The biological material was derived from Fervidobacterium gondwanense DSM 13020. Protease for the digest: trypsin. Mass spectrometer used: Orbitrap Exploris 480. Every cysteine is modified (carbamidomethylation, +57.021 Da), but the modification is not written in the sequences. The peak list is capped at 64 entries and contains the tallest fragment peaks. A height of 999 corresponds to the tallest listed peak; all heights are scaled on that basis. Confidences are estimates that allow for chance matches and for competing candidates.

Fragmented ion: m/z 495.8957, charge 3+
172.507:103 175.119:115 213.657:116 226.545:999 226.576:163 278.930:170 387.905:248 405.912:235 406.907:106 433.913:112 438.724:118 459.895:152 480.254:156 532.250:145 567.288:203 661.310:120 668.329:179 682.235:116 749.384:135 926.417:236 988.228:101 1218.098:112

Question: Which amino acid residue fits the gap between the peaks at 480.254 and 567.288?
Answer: The interval measures 87.034 and matches serine (S), residue mass 87.032.

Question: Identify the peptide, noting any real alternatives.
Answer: LGDHHEETSSAFR 99%

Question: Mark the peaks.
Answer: y1 +R = 175.119; y4 +SAF = 480.254; y5 +S = 567.288; y6 +T = 668.329; y8 +EE = 926.417; y9(2+) +H = 532.250